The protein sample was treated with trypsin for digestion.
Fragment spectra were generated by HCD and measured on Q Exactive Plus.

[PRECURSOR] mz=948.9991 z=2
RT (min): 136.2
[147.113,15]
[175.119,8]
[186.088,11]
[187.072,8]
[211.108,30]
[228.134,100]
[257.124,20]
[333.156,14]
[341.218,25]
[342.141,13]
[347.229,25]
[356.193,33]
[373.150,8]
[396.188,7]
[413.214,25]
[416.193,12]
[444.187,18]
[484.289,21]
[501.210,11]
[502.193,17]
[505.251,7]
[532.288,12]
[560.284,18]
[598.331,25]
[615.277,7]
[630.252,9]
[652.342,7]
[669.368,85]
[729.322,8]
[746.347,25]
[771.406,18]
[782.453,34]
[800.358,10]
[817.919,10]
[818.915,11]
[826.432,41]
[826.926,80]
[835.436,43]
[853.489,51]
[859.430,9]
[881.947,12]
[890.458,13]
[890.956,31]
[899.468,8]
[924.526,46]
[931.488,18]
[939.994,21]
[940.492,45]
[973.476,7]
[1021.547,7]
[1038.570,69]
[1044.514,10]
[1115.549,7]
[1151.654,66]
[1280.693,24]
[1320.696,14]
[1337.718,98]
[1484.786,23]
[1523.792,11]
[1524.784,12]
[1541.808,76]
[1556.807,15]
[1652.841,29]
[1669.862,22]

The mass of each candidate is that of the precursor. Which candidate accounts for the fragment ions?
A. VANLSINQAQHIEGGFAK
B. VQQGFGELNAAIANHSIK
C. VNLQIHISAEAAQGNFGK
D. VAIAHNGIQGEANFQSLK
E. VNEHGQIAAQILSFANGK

Answer: B (VQQGFGELNAAIANHSIK). Matched b and y fragment ions: 2 for A, 27 for B, 2 for C, 3 for D and 2 for E.

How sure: 0.99
Ion assignments: 147.113 = y1, 347.229 = y3, 484.289 = y4, 598.331 = y5, 669.368 = y6, 782.453 = y7, 853.489 = y8, 924.526 = y9, 1038.570 = y10, 1151.654 = y11, 1280.693 = y12, 1337.718 = y13, 1484.786 = y14, 1541.808 = y15, 771.406 = y15^2+, 1669.862 = y16, 835.436 = y16^2+, 899.468 = y17^2+, 228.134 = b2, 356.193 = b3, 413.214 = b4, 560.284 = b5, 746.347 = b7, 859.430 = b8, 973.476 = b9, 1044.514 = b10, 1115.549 = b11, 652.342 = y6-NH3, 1021.547 = y10-NH3, 1320.696 = y13-NH3, 1523.792 = y15-H2O, 1524.784 = y15-NH3, 1652.841 = y16-NH3, 826.432 = y16-H2O^2+, 826.926 = y16-NH3^2+, 890.458 = y17-H2O^2+, 890.956 = y17-NH3^2+, 211.108 = b2-NH3, 396.188 = b4-NH3, 729.322 = b7-NH3, 532.288 = a5, 939.994 = precursor-H2O^2+, 940.492 = precursor-NH3^2+, 186.088 = int(QG), 187.072 = int(GE), 257.124 = int(QQ), 333.156 = int(QGF)